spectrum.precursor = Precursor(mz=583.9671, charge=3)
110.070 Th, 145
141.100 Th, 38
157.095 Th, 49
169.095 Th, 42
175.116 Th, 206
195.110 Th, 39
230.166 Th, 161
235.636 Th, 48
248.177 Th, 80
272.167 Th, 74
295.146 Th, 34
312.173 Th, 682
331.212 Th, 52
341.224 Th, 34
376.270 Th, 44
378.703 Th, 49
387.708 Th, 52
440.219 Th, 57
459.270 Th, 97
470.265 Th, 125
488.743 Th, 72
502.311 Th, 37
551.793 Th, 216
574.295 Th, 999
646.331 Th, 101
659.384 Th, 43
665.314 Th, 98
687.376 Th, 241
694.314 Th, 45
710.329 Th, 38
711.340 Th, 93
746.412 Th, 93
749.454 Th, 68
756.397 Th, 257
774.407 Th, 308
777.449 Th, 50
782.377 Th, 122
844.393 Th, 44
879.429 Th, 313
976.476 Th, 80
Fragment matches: 175.12 is y1, 312.17 is y2, 711.34 is y6, 782.38 is y7, 879.43 is y8, 440.22 is y8++, 976.48 is y9, 488.74 is y9++, 331.21 is b1, 459.27 is b2, 574.30 is b3, 687.38 is b4, 774.41 is b5, 295.15 is y2-NH3, 694.31 is y6-NH3, 756.40 is b5-H2O, 659.38 is a4, 746.41 is a5, 141.10 is internal PA-CO, 157.10 is internal GV, 169.10 is internal PA, 195.11 is internal PP, 110.07 is immonium H, 230.17 is tag ion
Ranking:
1) (+229.16)-TQDISPPAQGVDHR: 99%
Modified residues: a TMT 6/10/11-plex tag on the N-terminus | Elemental formula: C71[13C]4H121N22[15N]O25 | Calculated mass: 1748.9009 Da | Matched intensity: 79% | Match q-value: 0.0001 | Source protein: Roundabout homolog 2 (Robo2, Q7TPD3) | Protein positions: 619-632 | Species: Mus musculus

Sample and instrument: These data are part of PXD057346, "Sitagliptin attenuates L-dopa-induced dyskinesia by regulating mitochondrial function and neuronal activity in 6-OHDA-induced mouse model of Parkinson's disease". The material is from Mus musculus. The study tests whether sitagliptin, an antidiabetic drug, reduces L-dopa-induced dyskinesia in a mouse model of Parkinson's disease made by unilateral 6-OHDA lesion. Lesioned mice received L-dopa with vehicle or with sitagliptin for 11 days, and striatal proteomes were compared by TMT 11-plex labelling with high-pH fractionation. Sample details: run type: fraction series; material: striatum; mixed conditions: vehicle + L-dopa and sitagliptin + L-dopa; fraction: fraction 01. Proteins were proteolysed with trypsin. These are HCD spectra acquired on Orbitrap Exploris 240.